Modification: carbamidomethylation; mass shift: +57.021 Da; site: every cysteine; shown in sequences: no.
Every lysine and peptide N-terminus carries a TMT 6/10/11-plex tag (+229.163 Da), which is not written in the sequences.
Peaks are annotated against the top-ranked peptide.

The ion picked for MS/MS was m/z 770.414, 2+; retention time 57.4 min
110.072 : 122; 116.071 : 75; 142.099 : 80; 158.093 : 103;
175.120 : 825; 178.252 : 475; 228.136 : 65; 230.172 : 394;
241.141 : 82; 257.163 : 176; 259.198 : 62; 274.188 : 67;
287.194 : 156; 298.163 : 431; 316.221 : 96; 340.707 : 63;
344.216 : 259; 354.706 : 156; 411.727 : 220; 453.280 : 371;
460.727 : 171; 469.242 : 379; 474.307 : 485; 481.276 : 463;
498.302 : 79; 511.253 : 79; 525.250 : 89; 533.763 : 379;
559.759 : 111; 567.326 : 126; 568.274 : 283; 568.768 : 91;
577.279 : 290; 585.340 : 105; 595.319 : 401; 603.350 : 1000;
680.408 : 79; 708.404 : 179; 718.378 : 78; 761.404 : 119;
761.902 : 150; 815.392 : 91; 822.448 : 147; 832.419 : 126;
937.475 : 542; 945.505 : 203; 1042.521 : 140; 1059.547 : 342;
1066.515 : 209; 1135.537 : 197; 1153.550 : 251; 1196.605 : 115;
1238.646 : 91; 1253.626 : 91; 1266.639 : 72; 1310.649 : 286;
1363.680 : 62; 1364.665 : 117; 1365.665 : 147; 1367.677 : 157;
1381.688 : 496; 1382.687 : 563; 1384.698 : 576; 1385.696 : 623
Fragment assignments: y1 +R 175.120; y2 +V 274.188; y4 +SL 474.307; y5 +E 603.350; y6 +D 718.378; y7 +N 832.419; y8 +L 945.505; y9 +N 1059.547; y10 +H 1196.605; y11 +G 1253.626; b1 +G 287.194; b2 +G 344.216; b3 +H 481.276; b4 +N 595.319; b5 +L 708.404; b6 +N 822.448; b6^2+ 411.727; b7 +D 937.475; b7^2+ 469.242; b8 +E 1066.515; b8^2+ 533.763; b9 +S 1153.550; b9^2+ 577.279; b10 +L 1266.639; y1-NH3 158.093; y2-NH3 257.163; y5-H2O 585.340; y7-NH3 815.392; y9-NH3 1042.521; b7-NH3^2+ 460.727; b8-NH3^2+ 525.250; b9-H2O 1135.537; b9-H2O^2+ 568.274; b9-NH3^2+ 568.768; a1 259.198; a2 316.221; a3 453.280; a4 567.326; a5 680.408; a10 1238.646; precursor-H2O^2+ 761.404; precursor-NH3^2+ 761.902; int(NL) 228.136; imm(H) 110.072; whole tag 230.172
Leading candidate: GGHNLNDESLVR (99%)
Molecular formula: C61[13C]4H107N20[15N]O22
Theoretical neutral mass: 1538.8004 Da
Share of listed intensity explained: 69%
Bonds covered: 11 of 11
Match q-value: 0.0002
Protein match: Urocanate reductase (Dhaf_4309, B8FUP4)
Residues the ladder does not order: none

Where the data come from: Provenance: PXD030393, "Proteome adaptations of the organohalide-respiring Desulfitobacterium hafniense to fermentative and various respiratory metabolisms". The analysed material came from Desulfitobacterium hafniense DCB-2. Recorded for this sample: strain: DCB-2; material: cells; extract: OFF-Gel peptide fraction; fraction: 02. For digestion, trypsin was used. Peptides were fragmented with HCD and the spectra were recorded on Orbitrap Fusion Lumos.